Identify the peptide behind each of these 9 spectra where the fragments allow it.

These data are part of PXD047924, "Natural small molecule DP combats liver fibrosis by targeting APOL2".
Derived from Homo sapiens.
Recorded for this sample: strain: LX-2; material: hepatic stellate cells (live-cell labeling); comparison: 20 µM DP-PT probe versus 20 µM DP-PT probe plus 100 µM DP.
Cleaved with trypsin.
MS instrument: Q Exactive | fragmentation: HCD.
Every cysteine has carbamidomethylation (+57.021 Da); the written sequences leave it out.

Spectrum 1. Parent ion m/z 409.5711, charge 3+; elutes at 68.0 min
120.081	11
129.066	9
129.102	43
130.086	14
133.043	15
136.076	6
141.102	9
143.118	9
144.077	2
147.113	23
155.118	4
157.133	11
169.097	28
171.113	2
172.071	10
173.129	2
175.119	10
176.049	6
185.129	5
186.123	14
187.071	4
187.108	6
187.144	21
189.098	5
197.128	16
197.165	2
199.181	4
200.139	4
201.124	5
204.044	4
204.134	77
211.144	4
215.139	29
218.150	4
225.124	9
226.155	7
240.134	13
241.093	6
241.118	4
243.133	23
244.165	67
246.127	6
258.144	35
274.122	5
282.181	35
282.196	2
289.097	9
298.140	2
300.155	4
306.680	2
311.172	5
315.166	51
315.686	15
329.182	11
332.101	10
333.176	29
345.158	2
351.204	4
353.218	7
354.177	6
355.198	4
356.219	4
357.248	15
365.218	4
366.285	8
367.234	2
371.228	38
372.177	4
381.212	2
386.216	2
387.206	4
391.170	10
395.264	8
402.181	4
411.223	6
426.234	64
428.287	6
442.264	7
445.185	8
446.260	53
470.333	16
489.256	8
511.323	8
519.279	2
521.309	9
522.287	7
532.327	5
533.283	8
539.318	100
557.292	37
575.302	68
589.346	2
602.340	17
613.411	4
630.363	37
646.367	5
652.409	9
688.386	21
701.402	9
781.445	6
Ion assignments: nothing assigned
Candidate: no peptide assigned

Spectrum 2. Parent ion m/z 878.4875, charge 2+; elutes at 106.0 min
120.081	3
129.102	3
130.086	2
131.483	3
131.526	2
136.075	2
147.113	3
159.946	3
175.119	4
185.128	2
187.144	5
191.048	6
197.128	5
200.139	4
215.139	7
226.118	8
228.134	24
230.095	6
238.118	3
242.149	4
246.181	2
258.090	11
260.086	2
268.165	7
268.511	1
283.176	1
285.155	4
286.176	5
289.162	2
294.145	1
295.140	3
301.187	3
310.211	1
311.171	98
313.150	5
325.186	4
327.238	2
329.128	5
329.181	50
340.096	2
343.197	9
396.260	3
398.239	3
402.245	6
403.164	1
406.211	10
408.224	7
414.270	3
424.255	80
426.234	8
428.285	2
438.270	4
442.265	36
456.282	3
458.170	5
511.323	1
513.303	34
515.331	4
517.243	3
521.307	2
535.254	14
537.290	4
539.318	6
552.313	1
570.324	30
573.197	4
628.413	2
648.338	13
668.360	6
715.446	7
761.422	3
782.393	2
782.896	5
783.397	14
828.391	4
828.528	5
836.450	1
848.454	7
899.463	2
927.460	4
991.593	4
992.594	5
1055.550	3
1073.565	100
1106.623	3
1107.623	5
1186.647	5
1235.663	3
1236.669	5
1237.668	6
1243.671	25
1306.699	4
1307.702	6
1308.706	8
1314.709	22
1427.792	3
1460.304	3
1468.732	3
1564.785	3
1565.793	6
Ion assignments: {"y1 +K": 147.113, "y2 +V": 246.181, "y3 +C": 406.211, "y4 +E": 535.254, "y5 +I": 648.338, "y6 +I": 761.422, "y7 +S": 848.454, "y9 +PQ": 1073.565, "y9++": 537.290, "y10 +I": 1186.647, "y11 +G": 1243.671, "y12 +A": 1314.709, "y13 +I": 1427.792, "b2 +[Carbamyl]-AI": 228.134, "b3 +T": 329.181, "b4 +I": 442.265, "b5 +A": 513.303, "b6 +G": 570.324, "y1-H2O": 129.102, "y1-NH3": 130.086, "y4-H2O": 517.243, "y9-H2O": 1055.550, "b3-H2O": 311.171, "b4-H2O": 424.255, "b6-H2O": 552.313, "a2": 200.139, "a3": 301.187, "a4": 414.270, "int IA": 185.128, "int IT-CO": 187.144, "int IT-H2O": 197.128, "int IT": 215.139, "int PQ": 226.118, "int IAG": 242.149, "int GIP": 268.165, "int TIA": 286.176, "int PQS-H2O": 295.140, "int PQS": 313.150, "int TIAG": 343.197, "int IEC": 403.164, "int IPQS": 426.234, "int PQSII": 539.318, "int PQSIIE": 668.360}
Candidate: [Carbamyl]-AITIAGIPQSIIECVK
Assignment confidence: good, 90%
Theoretical neutral mass: 1754.9601 Da; Precursor error: +0.2 ppm; Share of listed intensity explained: 75%; Bond coverage: 13 of 15

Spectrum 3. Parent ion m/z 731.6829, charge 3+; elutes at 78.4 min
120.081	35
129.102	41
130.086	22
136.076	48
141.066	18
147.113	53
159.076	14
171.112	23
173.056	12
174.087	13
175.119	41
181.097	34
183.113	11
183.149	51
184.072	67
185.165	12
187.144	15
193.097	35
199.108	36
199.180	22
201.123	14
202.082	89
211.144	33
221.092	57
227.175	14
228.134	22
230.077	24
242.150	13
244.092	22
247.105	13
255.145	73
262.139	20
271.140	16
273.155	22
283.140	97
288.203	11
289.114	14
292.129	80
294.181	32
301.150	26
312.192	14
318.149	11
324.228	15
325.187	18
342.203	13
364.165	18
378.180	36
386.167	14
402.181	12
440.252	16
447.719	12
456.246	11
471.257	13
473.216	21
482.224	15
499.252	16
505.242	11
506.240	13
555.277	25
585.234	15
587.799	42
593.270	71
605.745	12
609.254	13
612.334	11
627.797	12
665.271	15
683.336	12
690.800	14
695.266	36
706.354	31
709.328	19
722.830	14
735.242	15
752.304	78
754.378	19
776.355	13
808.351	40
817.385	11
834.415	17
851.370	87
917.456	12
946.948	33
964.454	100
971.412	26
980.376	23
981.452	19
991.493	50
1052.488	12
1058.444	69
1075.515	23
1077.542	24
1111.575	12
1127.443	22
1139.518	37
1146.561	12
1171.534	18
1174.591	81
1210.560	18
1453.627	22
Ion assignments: {"y1 +K": 147.113, "y3 +CA": 378.180, "y4 +Q": 506.240, "y5 +S": 593.270, "y6 +L": 706.354, "y7 +Q": 834.415, "y8 +M[Oxidation]": 981.452, "y9 +A": 1052.488, "y10 +S": 1139.518, "y11 +A": 1210.560, "y17++": 946.948, "b2 +[Carbamyl]-AS": 202.082, "b3 +V": 301.150, "b5 +PT": 499.252, "b6 +I": 612.334, "y1-H2O": 129.102, "y1-NH3": 130.086, "y2-NH3": 201.123, "y7-NH3": 817.385, "y8-CH4SO": 917.456, "y8-H2O++": 482.224, "y10-CH4SO": 1075.515, "y11-CH4SO": 1146.561, "b2-H2O": 184.072, "b3-H2O": 283.140, "a2": 174.087, "a3": 273.155, "a5": 471.257, "int PTI-H2O": 294.181, "int PTI": 312.192, "int PTIQ": 440.252, "int PTIQD": 555.277, "int PTIQDQ": 683.336}
Candidate: [Carbamyl]-ASVPTIQDQASAM[Oxidation]QLSQCAK
Assignment confidence: good, 85%
Theoretical neutral mass: 2192.0202 Da; Precursor error: +3.1 ppm; Share of listed intensity explained: 34%; Bond coverage: 14 of 19

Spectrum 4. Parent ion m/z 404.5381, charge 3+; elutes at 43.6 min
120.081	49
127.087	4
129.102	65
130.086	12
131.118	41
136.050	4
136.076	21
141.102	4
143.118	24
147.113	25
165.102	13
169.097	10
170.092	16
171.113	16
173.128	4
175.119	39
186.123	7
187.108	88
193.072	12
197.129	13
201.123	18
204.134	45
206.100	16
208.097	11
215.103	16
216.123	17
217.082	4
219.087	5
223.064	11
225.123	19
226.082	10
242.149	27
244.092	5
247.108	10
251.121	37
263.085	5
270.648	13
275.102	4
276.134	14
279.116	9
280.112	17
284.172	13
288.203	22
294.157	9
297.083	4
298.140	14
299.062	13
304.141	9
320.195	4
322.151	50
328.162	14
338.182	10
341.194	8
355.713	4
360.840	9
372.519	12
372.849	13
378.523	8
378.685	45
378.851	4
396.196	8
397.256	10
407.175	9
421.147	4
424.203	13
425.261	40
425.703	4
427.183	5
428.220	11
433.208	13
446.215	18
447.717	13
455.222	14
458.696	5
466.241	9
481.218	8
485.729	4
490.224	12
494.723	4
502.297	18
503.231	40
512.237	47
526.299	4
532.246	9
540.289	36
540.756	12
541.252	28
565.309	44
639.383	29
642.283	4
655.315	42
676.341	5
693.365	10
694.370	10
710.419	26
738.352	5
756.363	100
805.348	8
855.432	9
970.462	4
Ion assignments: nothing assigned
Candidate: unidentified

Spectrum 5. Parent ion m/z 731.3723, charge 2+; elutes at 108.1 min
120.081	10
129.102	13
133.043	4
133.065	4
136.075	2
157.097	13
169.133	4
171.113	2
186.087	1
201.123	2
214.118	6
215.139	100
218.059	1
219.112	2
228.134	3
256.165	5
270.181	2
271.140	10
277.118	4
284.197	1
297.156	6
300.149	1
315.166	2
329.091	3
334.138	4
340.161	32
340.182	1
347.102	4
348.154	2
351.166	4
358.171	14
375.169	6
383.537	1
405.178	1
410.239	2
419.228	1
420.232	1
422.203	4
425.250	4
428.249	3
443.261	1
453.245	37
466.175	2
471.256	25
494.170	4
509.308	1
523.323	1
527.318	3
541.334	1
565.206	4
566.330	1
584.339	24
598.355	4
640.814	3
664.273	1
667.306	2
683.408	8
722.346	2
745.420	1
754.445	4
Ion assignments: {"y2 +PV": 215.139, "y3 +C": 375.169, "b1 +[Carbamyl]-L": 157.097, "b2 +G": 214.118, "b3 +G": 271.140, "b4 +S": 358.171, "b5 +L": 471.256, "b6 +I": 584.339, "b7 +V": 683.408, "b8 +A": 754.445, "b4-H2O": 340.161, "b5-H2O": 453.245, "b6-H2O": 566.330, "a1": 129.102, "a5": 443.261, "int VA": 171.113, "int SL": 201.123, "int GC": 218.059, "int AF": 219.112, "int FE": 277.118, "int IVA": 284.197, "int GGSL": 315.166, "int EGC-H2O": 329.091, "int FEG": 334.138, "int EGC": 347.102, "int AFE": 348.154, "int AFEG": 405.178, "int FEGC": 494.170, "F immonium": 120.081, "C(cam) immonium": 133.043}
Candidate: [Carbamyl]-LGGSLIVAFEGCPV
Assignment confidence: good, 90%
Theoretical neutral mass: 1460.7334 Da; Precursor error: -2.3 ppm; Share of listed intensity explained: 82%; Bond coverage: 10 of 13

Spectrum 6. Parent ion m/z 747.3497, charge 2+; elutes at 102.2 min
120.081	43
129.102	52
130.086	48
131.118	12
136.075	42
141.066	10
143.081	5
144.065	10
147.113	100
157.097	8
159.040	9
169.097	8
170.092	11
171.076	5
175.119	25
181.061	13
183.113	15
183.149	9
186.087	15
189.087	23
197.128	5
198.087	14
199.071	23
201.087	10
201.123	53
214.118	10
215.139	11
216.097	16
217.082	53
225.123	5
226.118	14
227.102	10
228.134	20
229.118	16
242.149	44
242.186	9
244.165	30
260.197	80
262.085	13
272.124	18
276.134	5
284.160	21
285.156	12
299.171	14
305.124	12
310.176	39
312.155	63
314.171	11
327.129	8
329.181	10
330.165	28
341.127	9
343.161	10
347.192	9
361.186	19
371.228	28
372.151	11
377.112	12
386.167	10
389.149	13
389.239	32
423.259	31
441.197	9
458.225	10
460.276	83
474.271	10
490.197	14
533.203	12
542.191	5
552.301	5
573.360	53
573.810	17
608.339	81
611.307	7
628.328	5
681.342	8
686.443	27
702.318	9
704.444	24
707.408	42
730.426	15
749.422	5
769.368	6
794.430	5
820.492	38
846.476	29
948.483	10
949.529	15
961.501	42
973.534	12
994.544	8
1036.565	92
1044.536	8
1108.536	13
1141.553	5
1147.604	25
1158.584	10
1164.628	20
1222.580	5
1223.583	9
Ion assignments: {"y1 +K": 147.113, "y2 +I": 260.197, "y3 +E": 389.239, "y4 +A": 460.276, "y5 +I": 573.360, "y6 +I": 686.443, "y7 +C": 846.476, "y8 +D": 961.501, "y9 +M[Oxidation]": 1108.536, "y10 +N": 1222.580, "b1 +[Carbamyl]-D": 159.040, "b2 +L": 272.124, "b3 +N": 386.167, "b4 +M[Oxidation]": 533.203, "y1-H2O": 129.102, "y1-NH3": 130.086, "y2-H2O": 242.186, "y3-H2O": 371.228, "y9-CH4SO": 1044.536, "y10-CH4SO": 1158.584, "int IAE": 314.171, "int NM[Oxidation]D": 377.112, "int DCI": 389.149, "int LNM[Oxidation]D": 490.197}
Candidate: [Carbamyl]-DLNM[Oxidation]DCIIAEIK
Assignment confidence: good, 85%
Theoretical neutral mass: 1492.6902 Da; Precursor error: -3.6 ppm; Share of listed intensity explained: 34%; Bond coverage: 11 of 11

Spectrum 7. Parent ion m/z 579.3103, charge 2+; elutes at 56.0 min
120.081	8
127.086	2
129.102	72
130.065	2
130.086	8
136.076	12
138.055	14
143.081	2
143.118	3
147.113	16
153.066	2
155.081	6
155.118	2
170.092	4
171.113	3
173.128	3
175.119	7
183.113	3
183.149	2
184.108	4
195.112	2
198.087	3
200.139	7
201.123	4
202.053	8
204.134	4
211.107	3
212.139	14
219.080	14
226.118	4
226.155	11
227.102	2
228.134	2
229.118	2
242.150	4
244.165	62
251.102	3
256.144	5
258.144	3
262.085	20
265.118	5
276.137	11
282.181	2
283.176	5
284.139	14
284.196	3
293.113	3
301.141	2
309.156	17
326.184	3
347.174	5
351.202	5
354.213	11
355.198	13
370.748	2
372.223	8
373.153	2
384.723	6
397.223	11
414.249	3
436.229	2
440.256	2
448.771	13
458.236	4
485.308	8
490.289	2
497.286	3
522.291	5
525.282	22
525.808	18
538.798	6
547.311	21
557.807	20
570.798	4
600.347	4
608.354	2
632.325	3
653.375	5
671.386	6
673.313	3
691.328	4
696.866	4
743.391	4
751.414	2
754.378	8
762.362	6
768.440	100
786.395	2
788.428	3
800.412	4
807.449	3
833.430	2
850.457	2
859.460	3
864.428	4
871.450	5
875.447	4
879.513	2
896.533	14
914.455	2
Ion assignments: {"y1 +K": 147.113, "y2 +P": 244.165, "y3 +Q": 372.223, "y4 +I": 485.308, "y5 +W": 671.386, "y6 +P": 768.440, "y6++": 384.723, "y7 +K": 896.533, "y7++": 448.771, "y8++ +M[Oxidation]": 522.291, "b2 +[Carbamyl]-AM[Oxidation]": 262.085, "b5 +KPW": 673.313, "b6 +I": 786.395, "b7 +Q": 914.455, "y1-H2O": 129.102, "y1-NH3": 130.086, "y2-H2O": 226.155, "y3-H2O": 354.213, "y3-NH3": 355.198, "y6-NH3": 751.414, "y7-NH3": 879.513, "y7-NH3++": 440.256, "y8-CH4SO++": 490.289, "b2-CH4SO": 198.087, "b3-CH4SO": 326.184, "b3-NH3": 373.153, "b7-CH4SO": 850.457, "parent-CH4SO++": 547.311, "parent-NH3++": 570.798, "int PWI": 397.223, "int PWIQ": 525.282}
Candidate: [Carbamyl]-AM[Oxidation]KPWIQPK
Assignment confidence: good, 90%
Theoretical neutral mass: 1156.6063 Da; Precursor error: -0.2 ppm; Share of listed intensity explained: 56%; Bond coverage: 8 of 8

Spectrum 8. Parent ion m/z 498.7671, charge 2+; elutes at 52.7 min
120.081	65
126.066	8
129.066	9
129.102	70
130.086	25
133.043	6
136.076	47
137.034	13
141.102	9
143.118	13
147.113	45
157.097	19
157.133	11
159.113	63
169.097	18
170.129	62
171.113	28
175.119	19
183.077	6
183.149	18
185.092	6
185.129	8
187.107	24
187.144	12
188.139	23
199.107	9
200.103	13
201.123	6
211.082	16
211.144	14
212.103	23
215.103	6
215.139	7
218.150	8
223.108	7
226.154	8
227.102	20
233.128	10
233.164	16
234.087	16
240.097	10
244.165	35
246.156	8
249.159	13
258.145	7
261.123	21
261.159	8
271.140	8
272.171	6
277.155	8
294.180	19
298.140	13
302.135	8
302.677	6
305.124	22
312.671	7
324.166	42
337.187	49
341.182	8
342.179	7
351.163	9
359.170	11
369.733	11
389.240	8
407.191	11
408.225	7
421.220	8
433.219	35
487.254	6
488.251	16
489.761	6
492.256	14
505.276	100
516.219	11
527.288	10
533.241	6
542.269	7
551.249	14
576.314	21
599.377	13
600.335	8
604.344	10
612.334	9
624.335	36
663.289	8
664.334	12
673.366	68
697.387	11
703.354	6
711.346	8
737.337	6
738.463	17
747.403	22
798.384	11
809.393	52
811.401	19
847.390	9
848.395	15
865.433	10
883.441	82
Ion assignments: {"y1 +K": 147.113, "y2 +F": 294.180, "y3 +N": 408.225, "y4 +P": 505.276, "y5 +A": 576.314, "y6 +P": 673.366, "y6++": 337.187, "y8 +GH[Oxidation]": 883.441, "b2 +IG": 171.113, "b3 +H[Oxidation]": 324.166, "b4 +P": 421.220, "b5 +A": 492.256, "b7 +PN": 703.354, "y1-H2O": 129.102, "y1-NH3": 130.086, "y2-NH3": 277.155, "y4-NH3": 488.251, "y7-NH3": 809.393, "a2": 143.118, "parent-H2O++": 489.761, "int PNF": 359.170, "F immonium": 120.081}
Candidate: IGH[Oxidation]PAPNFK
Assignment confidence: fair, 75%

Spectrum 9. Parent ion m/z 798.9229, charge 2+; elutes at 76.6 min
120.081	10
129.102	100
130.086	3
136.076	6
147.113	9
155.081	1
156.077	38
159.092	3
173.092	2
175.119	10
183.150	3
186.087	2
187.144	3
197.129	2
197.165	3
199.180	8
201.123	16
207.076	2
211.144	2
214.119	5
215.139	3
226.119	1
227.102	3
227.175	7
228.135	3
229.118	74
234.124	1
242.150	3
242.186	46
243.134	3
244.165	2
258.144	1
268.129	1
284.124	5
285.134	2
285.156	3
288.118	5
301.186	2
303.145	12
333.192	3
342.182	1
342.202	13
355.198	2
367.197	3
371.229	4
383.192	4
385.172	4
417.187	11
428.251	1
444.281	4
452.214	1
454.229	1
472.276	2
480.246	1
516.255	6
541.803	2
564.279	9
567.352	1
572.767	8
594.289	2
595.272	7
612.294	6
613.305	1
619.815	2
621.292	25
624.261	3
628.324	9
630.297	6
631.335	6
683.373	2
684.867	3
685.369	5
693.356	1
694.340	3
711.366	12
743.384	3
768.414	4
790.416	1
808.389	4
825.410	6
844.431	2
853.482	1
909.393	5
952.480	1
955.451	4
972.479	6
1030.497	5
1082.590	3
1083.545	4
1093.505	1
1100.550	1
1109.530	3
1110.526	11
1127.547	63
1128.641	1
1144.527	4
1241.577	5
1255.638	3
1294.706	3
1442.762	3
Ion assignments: {"y1 +H": 156.077, "y2 +F": 303.145, "y3 +N": 417.187, "y4 +V": 516.255, "y5 +N": 630.297, "y6 +L": 743.384, "y7 +T": 844.431, "y9 +GE": 1030.497, "y10 +P": 1127.547, "y10++": 564.279, "y11 +K": 1255.638, "y11++": 628.324, "y12++ +L": 684.867, "b2 +VE": 229.118, "b3 +L": 342.202, "b5 +KP": 567.352, "b12": 1294.706, "y2-H2O": 285.134, "y8-H2O": 955.451, "y10-H2O": 1109.530, "y10-NH3": 1110.526, "y11-NH3++": 619.815, "a2": 201.123, "parent-NH3++": 790.416, "int PG": 155.081, "int TL-CO": 187.144, "int TL-H2O": 197.129, "int NV": 214.119, "int TL": 215.139, "int LN": 228.135, "int LK": 242.186, "int EL": 243.134, "int PGE": 284.124, "int GET": 288.118, "int ELK": 371.229, "int PGET": 385.172, "int TLNV": 428.251, "int PGETLN": 612.294, "F immonium": 120.081, "y12++ 13C": 685.369}
Candidate: VELKPGETLNVNFH
Assignment confidence: firm, 99%
Theoretical neutral mass: 1595.8308 Da; Precursor error: +0.3 ppm; Share of listed intensity explained: 56%; Bond coverage: 11 of 13